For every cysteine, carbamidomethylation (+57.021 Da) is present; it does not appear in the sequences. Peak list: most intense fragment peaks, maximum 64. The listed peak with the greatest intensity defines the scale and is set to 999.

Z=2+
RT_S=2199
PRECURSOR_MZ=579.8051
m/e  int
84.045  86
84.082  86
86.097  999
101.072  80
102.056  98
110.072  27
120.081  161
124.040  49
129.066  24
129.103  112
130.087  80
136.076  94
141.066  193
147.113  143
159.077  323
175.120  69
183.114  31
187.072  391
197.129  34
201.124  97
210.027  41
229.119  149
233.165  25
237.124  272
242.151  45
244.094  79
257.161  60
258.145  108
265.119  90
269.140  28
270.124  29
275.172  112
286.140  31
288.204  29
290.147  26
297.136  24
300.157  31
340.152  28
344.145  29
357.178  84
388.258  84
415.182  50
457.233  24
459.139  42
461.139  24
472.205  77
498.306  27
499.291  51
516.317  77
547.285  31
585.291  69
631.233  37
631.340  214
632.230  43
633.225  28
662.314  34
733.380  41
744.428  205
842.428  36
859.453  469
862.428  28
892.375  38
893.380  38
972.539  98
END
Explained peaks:
| m/z | ion |
|---|---|
| 147.113 | y1 +K |
| 275.172 | y2 +Q |
| 388.258 | y3 +L |
| 516.317 | y4 +Q |
| 631.340 | y5 +D |
| 744.428 | y6 +L |
| 859.453 | y7 +D |
| 972.539 | y8 +I |
| 187.072 | b2 +GE |
| 300.157 | b3 +I |
| 415.182 | b4 +D |
| 129.103 | y1-18 |
| 130.087 | y1-17 |
| 257.161 | y2-18 |
| 258.145 | y2-17 |
| 498.306 | y4-18 |
| 499.291 | y4-17 |
| 842.428 | y7-17 |
| 159.077 | a2 |
| 201.124 | int(ID-28) |
| 229.119 | int(ID) |
| 242.151 | int(QL) |
| 244.094 | int(DQ) |
| 344.145 | int(DLD) |
| 357.178 | int(LDQ) |
| 457.233 | int(IDLD) |
| 472.205 | int(DLDQ) |
| 84.045 | imm(E-18) |
| 84.082 | imm(K-17) |
| 86.097 | imm(L/I) |
| 101.072 | imm(Q) |
| 102.056 | imm(E) |
Candidate peptides:
1. GEIDLDQLQK: almost certain, 99%
Modifications: none; Elemental formula: C49H83N13O19; Precursor mass error: +2.4 ppm; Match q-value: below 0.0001; From protein: nitric oxide dioxygenase (FUG_LOCUS72955, A0A2H3GE14); Location: 357-366; Measured neutral mass: 1157.596 Da

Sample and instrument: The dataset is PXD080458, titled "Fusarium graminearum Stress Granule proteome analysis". Taxon: Fusarium graminearum. Conditions of this sample: extract: stress granule-enriched fraction. The proteins had been digested by trypsin. The measurements were made on Q Exactive.